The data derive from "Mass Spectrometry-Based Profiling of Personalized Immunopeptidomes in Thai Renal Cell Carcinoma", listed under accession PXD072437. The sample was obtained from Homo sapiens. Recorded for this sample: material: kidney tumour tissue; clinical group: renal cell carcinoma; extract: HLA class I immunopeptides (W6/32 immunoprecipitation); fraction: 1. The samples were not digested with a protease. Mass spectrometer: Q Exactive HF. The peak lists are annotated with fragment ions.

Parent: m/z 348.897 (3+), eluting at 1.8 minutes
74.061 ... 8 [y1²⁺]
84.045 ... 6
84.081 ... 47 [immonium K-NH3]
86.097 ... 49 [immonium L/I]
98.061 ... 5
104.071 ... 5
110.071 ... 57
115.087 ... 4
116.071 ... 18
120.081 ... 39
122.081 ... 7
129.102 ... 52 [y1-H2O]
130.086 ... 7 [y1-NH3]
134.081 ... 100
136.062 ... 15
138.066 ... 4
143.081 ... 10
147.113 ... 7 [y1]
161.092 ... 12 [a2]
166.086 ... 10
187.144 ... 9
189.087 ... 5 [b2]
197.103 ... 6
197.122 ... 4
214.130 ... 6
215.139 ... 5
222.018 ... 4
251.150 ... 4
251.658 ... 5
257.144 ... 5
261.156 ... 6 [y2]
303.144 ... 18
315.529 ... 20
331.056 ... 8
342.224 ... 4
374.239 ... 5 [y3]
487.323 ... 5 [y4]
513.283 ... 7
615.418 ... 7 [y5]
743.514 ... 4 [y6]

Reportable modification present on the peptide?
No, there is none to report.

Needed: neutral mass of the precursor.
Neutral mass = 3 × (m/z − 1.00728) = 1043.669 Da.

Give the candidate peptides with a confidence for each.
- STLKKLLNK (99%)

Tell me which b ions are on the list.
b2.